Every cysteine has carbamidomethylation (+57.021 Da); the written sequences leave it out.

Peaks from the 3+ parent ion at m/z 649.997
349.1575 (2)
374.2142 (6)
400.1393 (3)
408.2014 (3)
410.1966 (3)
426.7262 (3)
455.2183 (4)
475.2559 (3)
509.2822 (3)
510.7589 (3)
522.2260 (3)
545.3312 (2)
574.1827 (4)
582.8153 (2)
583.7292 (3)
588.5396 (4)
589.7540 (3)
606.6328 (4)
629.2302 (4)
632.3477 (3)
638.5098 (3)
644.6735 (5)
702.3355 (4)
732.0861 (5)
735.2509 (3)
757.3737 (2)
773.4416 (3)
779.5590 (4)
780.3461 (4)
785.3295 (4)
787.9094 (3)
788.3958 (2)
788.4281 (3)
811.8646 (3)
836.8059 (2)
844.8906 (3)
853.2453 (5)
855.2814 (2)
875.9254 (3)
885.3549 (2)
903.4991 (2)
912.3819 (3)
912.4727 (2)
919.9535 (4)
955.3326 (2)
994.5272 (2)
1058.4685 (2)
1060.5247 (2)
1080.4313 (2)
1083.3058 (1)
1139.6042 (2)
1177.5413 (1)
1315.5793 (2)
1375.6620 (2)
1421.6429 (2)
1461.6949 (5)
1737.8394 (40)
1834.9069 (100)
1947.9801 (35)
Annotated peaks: y5 (545.3312), y7 (773.4416), y12 (1461.6949), y13++ (787.9094), y14 (1737.8394), y15 (1834.9069), b3 (374.2142), b11++ (702.3355), b14++ (844.8906), parent (1947.9801)
Candidates:
1. IPYLECRNEDLIN(+0.98)GIK [uncertain]

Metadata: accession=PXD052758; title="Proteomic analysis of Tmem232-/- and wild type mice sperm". The biological source of the sample is Mus musculus. The sample: material: sperm from caudal epididymis; time: 8 weeks old; multiplexed genotypes: Tmem232 knockout and wild type. Proteolysis: trypsin. Instrument of acquisition: timsTOF Pro. Charge deconvolution was applied to those fragments whose charge was readable.